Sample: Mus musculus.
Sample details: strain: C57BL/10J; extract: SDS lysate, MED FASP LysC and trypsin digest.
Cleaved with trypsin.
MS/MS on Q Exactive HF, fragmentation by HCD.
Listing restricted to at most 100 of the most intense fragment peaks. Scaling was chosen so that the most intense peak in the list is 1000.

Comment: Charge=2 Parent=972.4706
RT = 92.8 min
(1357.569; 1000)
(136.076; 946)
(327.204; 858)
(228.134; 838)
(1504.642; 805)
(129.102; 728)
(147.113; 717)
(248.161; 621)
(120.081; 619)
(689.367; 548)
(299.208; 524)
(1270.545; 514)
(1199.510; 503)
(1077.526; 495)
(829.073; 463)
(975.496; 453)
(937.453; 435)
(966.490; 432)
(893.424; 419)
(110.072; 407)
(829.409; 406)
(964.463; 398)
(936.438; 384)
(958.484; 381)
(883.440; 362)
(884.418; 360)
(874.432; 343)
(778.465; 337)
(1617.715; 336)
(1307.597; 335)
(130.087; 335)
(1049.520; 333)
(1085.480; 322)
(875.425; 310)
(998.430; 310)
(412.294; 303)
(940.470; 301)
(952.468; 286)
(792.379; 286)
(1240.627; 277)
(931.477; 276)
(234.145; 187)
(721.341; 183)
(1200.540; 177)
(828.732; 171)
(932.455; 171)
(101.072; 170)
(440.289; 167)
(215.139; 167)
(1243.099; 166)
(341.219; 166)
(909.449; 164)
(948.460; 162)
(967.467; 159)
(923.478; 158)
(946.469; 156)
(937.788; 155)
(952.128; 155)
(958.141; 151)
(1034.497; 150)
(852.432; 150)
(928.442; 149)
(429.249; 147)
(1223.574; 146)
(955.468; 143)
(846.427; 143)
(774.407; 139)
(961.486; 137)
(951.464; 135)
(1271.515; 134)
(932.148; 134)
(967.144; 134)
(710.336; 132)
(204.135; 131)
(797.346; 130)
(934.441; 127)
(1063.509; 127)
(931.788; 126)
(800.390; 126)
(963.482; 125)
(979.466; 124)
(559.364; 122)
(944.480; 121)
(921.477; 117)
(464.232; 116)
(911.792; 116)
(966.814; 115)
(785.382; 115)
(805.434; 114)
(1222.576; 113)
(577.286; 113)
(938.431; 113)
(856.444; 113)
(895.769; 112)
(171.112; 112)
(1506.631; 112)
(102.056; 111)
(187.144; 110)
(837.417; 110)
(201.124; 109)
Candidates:
1. GGLVLFSANSNSSCMELSK - 0.99
Mods: none; Formula: C81H134N22O29S2; Cleavages seen: 9 of 18; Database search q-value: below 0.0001; From protein: Phosphoribosyl pyrophosphate synthase-associated protein 2 (Prpsap2, Q8R574); Location: 18-36; Order taken from the database: G1-L3, N9-S10, N11-L17
Fragment ions:
1357.569,y_13
327.204,b_4
228.134,b_3
1504.642,y_14
129.102,y_1-18
147.113,y_1
120.081,imm. F
299.208,a_4
1270.545,y_12
1199.510,y_11
1617.715,y_15
130.087,y_1-17
998.430,y_9
412.294,a_5
234.145,y_2
440.289,b_5
102.056,imm. E